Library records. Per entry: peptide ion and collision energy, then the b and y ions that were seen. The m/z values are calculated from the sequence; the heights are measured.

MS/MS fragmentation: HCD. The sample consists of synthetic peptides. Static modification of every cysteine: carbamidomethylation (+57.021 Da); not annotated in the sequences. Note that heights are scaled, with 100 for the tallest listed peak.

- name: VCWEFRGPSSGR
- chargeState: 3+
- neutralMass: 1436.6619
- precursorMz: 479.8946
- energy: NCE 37
175.119 = 28 (y1+) / 232.140 = 19 (y2+) / 252.132 = 2 (y5++) / 260.106 = 14 (b2+) / 280.643 = 12 (y6++) / 319.172 = 4 (y3+) /
358.694 = 6 (y7++) / 406.204 = 5 (y4+) / 432.228 = 68 (y8++) / 446.186 = 4 (b3+) / 496.749 = 35 (y9++) / 503.257 = 14 (y5+) /
560.279 = 39 (y6+) / 575.228 = 37 (b4+) / 589.789 = 100 (y10++) / 669.804 = 73 (y11++) / 722.297 = 35 (b5+) / 878.398 = 9 (b6+)
END

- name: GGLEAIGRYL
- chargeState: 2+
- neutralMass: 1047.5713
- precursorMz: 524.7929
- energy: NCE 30
132.102 = 17 (y1+) / 228.134 = 28 (b3+) / 295.165 = 10 (y2+) / 311.190 = 5 (y5++) / 357.177 = 13 (b4+) / 411.229 = 4 (y7++) /
428.214 = 21 (b5+) / 451.266 = 7 (y3+) / 496.282 = 4 (y9++) / 508.288 = 100 (y4+) / 541.298 = 4 (b6+) / 621.372 = 75 (y5+) /
692.409 = 96 (y6+) / 754.421 = 8 (b8+) / 821.452 = 56 (y7+) / 917.484 = 7 (b9+)
END

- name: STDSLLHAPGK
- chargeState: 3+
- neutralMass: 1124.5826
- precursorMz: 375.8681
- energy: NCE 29
147.113 = 17 (y1+) / 189.087 = 34 (b2+) / 204.134 = 17 (y2+) / 255.145 = 20 (y5++) / 301.187 = 100 (y3+) / 304.114 = 7 (b3+) /
311.687 = 17 (y6++) / 368.229 = 12 (y7++) / 372.224 = 50 (y4+) / 411.745 = 34 (y8++) / 469.259 = 39 (y9++) / 509.283 = 48 (y5+) /
519.783 = 11 (y10++) / 622.367 = 43 (y6+) / 735.451 = 12 (y7+) / 822.483 = 9 (y8+) / 937.510 = 2 (y9+)
END

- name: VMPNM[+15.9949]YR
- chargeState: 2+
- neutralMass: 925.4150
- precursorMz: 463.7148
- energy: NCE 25
231.116 = 12 (b2+) / 348.660 = 100 (y5++) / 414.181 = 7 (y6++) / 485.218 = 1 (y3+) / 599.261 = 4 (y4+) / 696.313 = 68 (y5+)
END

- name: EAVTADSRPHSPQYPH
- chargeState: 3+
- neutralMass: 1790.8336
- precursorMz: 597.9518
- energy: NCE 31
156.077 = 20 (y1+) / 201.087 = 42 (b2+) / 253.130 = 52 (y2+) / 300.155 = 7 (b3+) / 321.156 = 4 (y5++) / 364.672 = 2 (y6++) /
401.203 = 3 (b4+) / 416.193 = 9 (y3+) / 481.728 = 1 (y8++) / 544.251 = 1 (y4+) / 559.778 = 2 (y9++) / 576.276 = 1 (b11++) /
603.294 = 36 (y10++) / 641.304 = 17 (y5+) / 660.808 = 35 (y11++) / 696.326 = 56 (y12++) / 728.336 = 6 (y6+) / 746.850 = 100 (y13++) /
770.363 = 3 (b14++) / 796.384 = 31 (y14++) / 818.889 = 1 (b15++) / 830.400 = 1 (b8+) / 831.903 = 4 (y15++) / 962.448 = 4 (y8+)
END

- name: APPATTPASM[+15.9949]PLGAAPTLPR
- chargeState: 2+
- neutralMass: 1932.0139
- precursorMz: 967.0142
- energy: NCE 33
169.097 = 70 (b2+) / 175.119 = 3 (y1+) / 266.150 = 55 (b3+) / 272.172 = 22 (y2+) / 337.187 = 27 (b4+) / 385.256 = 4 (y3+) /
438.235 = 21 (b5+) / 496.798 = 4 (y10++) / 539.282 = 33 (b6+) / 583.356 = 43 (y5+) / 636.335 = 4 (b7+) / 654.393 = 21 (y6+) /
697.877 = 25 (y14++) / 707.372 = 6 (b8+) / 725.430 = 6 (y7+) / 748.401 = 7 (y15++) / 782.452 = 24 (y8+) / 794.404 = 4 (b9+) /
882.969 = 7 (y18++) / 895.536 = 4 (y9+) / 931.496 = 79 (y19++) / 941.440 = 4 (b10+) / 992.589 = 100 (y10+) / 1139.624 = 9 (y11+) /
1226.656 = 9 (y12+) / 1279.635 = 1 (b14+) / 1297.693 = 6 (y13+) / 1394.746 = 85 (y14+) / 1495.794 = 13 (y15+) / 1596.841 = 9 (y16+) /
1667.879 = 1 (y17+) / 1764.931 = 16 (y18+)
END

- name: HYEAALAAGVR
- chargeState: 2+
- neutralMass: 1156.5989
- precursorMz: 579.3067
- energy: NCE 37
175.119 = 17 (y1+) / 301.130 = 49 (b2+) / 331.209 = 4 (y3+) / 402.246 = 5 (y4+) / 430.172 = 5 (b3+) / 473.283 = 10 (y5+) /
501.209 = 3 (b4+) / 572.246 = 5 (b5+) / 586.367 = 10 (y6+) / 657.404 = 16 (y7+) / 685.330 = 3 (b6+) / 728.441 = 44 (y8+) /
756.367 = 2 (b7+) / 857.484 = 100 (y9+) / 1020.547 = 84 (y10+)
END

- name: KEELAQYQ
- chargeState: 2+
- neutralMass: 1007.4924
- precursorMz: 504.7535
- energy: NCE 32
147.076 = 100 (y1+) / 286.158 = 5 (b5++) / 310.140 = 60 (y2+) / 387.187 = 6 (b3+) / 500.271 = 13 (b4+) / 571.309 = 27 (b5+) /
699.367 = 39 (b6+) / 862.430 = 16 (b7+)
END

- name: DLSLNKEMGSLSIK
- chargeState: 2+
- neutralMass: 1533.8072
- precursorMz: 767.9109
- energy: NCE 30
147.113 = 72 (y1+) / 229.118 = 54 (b2+) / 260.197 = 34 (y2+) / 316.150 = 62 (b3+) / 347.229 = 43 (y3+) / 429.234 = 9 (b4+) /
460.313 = 10 (y4+) / 496.776 = 9 (y9++) / 538.258 = 5 (b10++) / 543.277 = 7 (b5+) / 547.345 = 7 (y5+) / 553.797 = 27 (y10++) /
604.366 = 30 (y6+) / 610.339 = 30 (y11++) / 638.316 = 6 (b12++) / 653.855 = 100 (y12++) / 671.372 = 6 (b6+) / 710.397 = 59 (y13++) /
735.407 = 52 (y7+) / 800.415 = 21 (b7+) / 864.450 = 63 (y8+) / 931.455 = 12 (b8+) / 988.477 = 2 (b9+) / 992.544 = 37 (y9+) /
1075.509 = 11 (b10+) / 1106.587 = 59 (y10+) / 1188.593 = 6 (b11+) / 1219.672 = 10 (y11+) / 1275.625 = 9 (b12+) / 1306.703 = 13 (y12+) /
1388.709 = 5 (b13+)
END

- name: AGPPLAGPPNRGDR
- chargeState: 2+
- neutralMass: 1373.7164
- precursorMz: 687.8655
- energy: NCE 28
175.119 = 100 (y1+) / 226.119 = 8 (b3+) / 406.212 = 8 (y7++) / 434.723 = 9 (y8++) / 436.255 = 9 (b5+) / 470.241 = 4 (y9++) /
507.293 = 18 (b6+) / 564.314 = 12 (b7+) / 575.310 = 4 (y11++) / 623.836 = 53 (y12++) / 652.347 = 16 (y13++) / 811.417 = 4 (y7+) /
868.438 = 5 (y8+) / 1149.612 = 4 (y11+) / 1200.612 = 75 (b13+)
END

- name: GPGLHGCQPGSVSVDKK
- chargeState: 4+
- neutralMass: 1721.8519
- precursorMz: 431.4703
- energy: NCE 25
138.108 = 11 (y2++) / 147.113 = 6 (y1+) / 155.081 = 18 (b2+) / 212.103 = 2 (b3+) / 231.627 = 3 (b5++) / 245.155 = 4 (y4++) /
275.208 = 26 (y2+) / 288.671 = 26 (y5++) / 306.175 = 11 (y9+++) / 325.187 = 1 (b4+) / 338.205 = 11 (y6++) / 340.153 = 4 (b7++) /
381.721 = 5 (y7++) / 390.235 = 21 (y3+) / 402.205 = 1 (y11+++) / 404.182 = 29 (b8++) / 410.232 = 5 (y8++) / 452.708 = 6 (b9++) /
458.759 = 77 (y9++) / 462.246 = 5 (b5+) / 466.898 = 8 (y13+++) / 481.219 = 19 (b10++) / 489.303 = 26 (y4+) / 504.593 = 3 (y14+++) /
523.600 = 90 (y15+++) / 524.735 = 38 (b11++) / 555.951 = 9 (y16+++) / 574.269 = 4 (b12++) / 576.335 = 100 (y5+) / 617.785 = 5 (b13++) /
631.314 = 9 (y12++) / 675.404 = 15 (y6+) / 679.298 = 5 (b7+) / 699.843 = 2 (y13++) / 724.833 = 3 (b15++) / 762.436 = 13 (y7+) /
807.357 = 21 (b8+) / 819.457 = 10 (y8+) / 916.510 = 7 (y9+) / 961.431 = 2 (b10+) / 1048.463 = 2 (b11+)
END

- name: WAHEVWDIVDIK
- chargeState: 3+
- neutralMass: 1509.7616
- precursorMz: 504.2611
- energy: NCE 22
147.113 = 10 (y1+) / 237.650 = 4 (y4++) / 260.197 = 67 (y2+) / 294.192 = 18 (y5++) / 312.150 = 9 (b5++) / 351.705 = 8 (y6++) /
375.224 = 23 (y3+) / 395.183 = 3 (b3+) / 405.190 = 53 (b6++) / 444.745 = 23 (y7++) / 462.704 = 71 (b7++) / 474.292 = 96 (y4+) /
519.246 = 17 (b8++) / 524.225 = 12 (b4+) / 568.780 = 6 (b9++) / 587.376 = 61 (y5+) / 623.294 = 56 (b5+) / 626.293 = 19 (b10++) /
627.330 = 5 (y10++) / 662.848 = 18 (y11++) / 702.403 = 100 (y6+) / 809.373 = 14 (b6+) / 888.483 = 24 (y7+) / 924.400 = 60 (b7+) /
1037.484 = 12 (b8+)
END

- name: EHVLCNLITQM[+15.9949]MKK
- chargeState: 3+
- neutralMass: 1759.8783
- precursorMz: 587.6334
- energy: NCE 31
147.113 = 20 (y1+) / 240.134 = 13 (b4++) / 267.109 = 31 (b2+) / 275.208 = 9 (y2+) / 366.177 = 24 (b3+) / 377.171 = 9 (b6++) /
391.699 = 11 (y6++) / 406.248 = 7 (y3+) / 433.713 = 9 (b7++) / 448.241 = 4 (y7++) / 479.261 = 16 (b4+) / 540.779 = 2 (b9++) /
553.284 = 9 (y4+) / 639.292 = 16 (b5+) / 641.819 = 7 (y10++) / 681.342 = 13 (y5+) / 698.361 = 11 (y11++) / 747.896 = 13 (y12++) /
753.335 = 64 (b6+) / 782.390 = 100 (y6+) / 866.419 = 36 (b7+) / 895.474 = 40 (y7+) / 979.503 = 4 (b8+) / 1008.558 = 4 (y8+) /
1122.601 = 2 (y9+)
END

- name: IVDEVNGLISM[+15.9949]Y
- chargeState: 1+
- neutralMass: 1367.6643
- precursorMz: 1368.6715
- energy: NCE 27
213.160 = 3 (b2+) / 328.187 = 7 (b3+) / 329.117 = 17 (y2+) / 416.149 = 46 (y3+) / 457.229 = 33 (b4+) / 529.233 = 24 (y4+) /
556.298 = 25 (b5+) / 642.317 = 12 (y5+) / 670.341 = 15 (b6+) / 699.338 = 27 (y6+) / 727.362 = 68 (b7+) / 813.381 = 26 (y7+) /
840.446 = 100 (b8+) / 912.450 = 5 (y8+) / 953.530 = 37 (b9+) / 1040.562 = 8 (b10+) / 1041.492 = 2 (y9+) / 1187.598 = 4 (b11+)
END